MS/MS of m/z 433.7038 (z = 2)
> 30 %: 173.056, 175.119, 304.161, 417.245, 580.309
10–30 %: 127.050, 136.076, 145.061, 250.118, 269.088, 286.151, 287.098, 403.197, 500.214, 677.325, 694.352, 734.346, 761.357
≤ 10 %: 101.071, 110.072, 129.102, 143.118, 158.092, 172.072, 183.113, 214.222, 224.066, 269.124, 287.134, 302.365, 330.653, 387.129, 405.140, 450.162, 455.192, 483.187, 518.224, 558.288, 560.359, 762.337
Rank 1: DGNYIER - 0.99
Calculated mass: 865.3930 Da
Precursor mass error: +0.1 ppm
Bond coverage: 5 of 6
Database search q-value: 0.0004
Taxon: Legionella pneumophila
Observed mass: 865.393 Da
Fragment matches: 304.161 y2; 417.245 y3; 580.309 y4; 175.119 y1; 173.056 b2; 145.061 a2; 287.098 b3; 694.352 y5; 136.076 imm Y; 677.325 y5-NH3; 734.346 y6-NH3; 286.151 y2-H2O; 269.088 b3-H2O; 172.072 int GN; 287.134 y2-NH3; 158.092 y1-NH3; 450.162 b4

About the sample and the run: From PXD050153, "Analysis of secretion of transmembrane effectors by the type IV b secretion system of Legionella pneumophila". In terms of species, the sample is from Legionella pneumophila. Enzymatic digestion was performed using trypsin. Mass spectrometer Q Exactive, fragmentation HCD.